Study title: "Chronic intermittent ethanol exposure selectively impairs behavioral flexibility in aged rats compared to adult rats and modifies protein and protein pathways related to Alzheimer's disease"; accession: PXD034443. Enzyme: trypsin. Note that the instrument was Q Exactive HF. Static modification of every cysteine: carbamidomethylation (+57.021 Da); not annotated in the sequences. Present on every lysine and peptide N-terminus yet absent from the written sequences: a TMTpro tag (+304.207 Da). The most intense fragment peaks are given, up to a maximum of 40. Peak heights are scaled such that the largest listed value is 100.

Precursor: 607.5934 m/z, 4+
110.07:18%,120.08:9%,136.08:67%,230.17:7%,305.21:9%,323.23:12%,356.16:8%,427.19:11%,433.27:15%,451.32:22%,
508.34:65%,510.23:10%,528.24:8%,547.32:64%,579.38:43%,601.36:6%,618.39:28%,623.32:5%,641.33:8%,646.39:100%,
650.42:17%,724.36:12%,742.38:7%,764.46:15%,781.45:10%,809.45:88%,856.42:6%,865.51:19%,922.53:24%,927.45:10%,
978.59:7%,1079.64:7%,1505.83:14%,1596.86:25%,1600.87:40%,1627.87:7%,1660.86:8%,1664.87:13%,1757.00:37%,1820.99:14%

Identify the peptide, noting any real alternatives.
1. QNVYIPGSNATLTNAAGK [firm, 99%]

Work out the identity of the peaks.
ion	m/z
y1	451.32
y2	508.34
y3	579.38
y4	650.42
y5	764.46
y6	865.51
y7	978.59
y8	1079.64
y13	1505.83
b1	433.27
b2	547.32
b3	646.39
b4	809.45
b5	922.53
a3	618.39
a4	781.45
internal PGSN	356.16
internal PGSNA	427.19
internal PGSNAT	528.24
immonium Y	136.08
intact tag	305.21

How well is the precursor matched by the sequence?
The theoretical m/z is 607.5926, which gives an error of +1.2 ppm.